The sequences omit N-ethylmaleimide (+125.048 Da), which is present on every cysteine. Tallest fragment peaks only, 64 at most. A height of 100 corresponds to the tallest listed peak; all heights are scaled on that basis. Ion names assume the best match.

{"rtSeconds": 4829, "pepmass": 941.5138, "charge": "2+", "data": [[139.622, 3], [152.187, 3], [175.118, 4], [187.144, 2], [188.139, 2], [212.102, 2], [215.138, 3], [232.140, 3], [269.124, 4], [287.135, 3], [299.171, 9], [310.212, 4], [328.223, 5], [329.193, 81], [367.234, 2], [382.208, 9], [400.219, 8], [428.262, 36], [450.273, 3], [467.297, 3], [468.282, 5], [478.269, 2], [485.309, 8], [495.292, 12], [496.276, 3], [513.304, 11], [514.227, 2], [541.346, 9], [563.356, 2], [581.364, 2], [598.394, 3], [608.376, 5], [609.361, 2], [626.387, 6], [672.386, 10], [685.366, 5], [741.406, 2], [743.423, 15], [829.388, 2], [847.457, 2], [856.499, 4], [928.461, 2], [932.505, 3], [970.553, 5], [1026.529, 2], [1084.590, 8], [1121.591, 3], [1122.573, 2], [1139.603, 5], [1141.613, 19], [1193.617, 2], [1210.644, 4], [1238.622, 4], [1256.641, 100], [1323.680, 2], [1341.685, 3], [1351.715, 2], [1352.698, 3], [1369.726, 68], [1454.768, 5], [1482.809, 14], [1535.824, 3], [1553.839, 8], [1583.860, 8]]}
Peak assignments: y1 +R (175.118), y2 +G (232.140), y3 +P (329.193), y4 +V (428.262), y5 +I (541.346), y6 +M (672.386), y7 +A (743.423), y9 +NI (970.553), y10 +N (1084.590), y11 +G (1141.613), y12 +N(+0.98) (1256.641), y13 +L (1369.726), y13++ (685.366), y14 +L (1482.809), y15 +T (1583.860), b3 +LGQ (299.171), b4 +T (400.219), b5 +L (513.304), b6 +L (626.387), b10 (1026.529), b11 +I (1139.603), b12 +A (1210.644), b13 +M (1341.685), b14 +I (1454.768), b15 +V (1553.839), y13-NH3 (1352.698), y16-H2O++ (847.457), b4-H2O (382.208), b5-H2O (495.292), b5-NH3 (496.276), b6-H2O (608.376), b6-NH3 (609.361), b11-H2O (1121.591), b11-NH3 (1122.573), b12-NH3 (1193.617), b13-H2O (1323.680), b15-H2O (1535.824), a5 (485.309), a6 (598.394), precursor-H2O++ (932.505), int(TL-CO) (187.144), int(TL) (215.138), int(GQT-H2O) (269.124), int(GQT) (287.135), int(IVP) (310.212), int(TLL) (328.223), int(IVPG) (367.234)
Match: LGQTLLN(+0.98)GNNIAMIVPGR
Confidence: very high, 99%
Theoretical neutral mass: 1881.0142 Da
Matched intensity: 92%
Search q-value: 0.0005
Residues whose order the peaks leave open: L1-Q3

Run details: Organisms in this study: Yarrowia lipolytica and Rhodotorula toruloides. Sample conditions: strain: IFO0880; material: cells; method: label-free data-dependent acquisition, Orbitrap Fusion Lumos. Digestion of the proteins employed trypsin. Precursors were fragmented using HCD.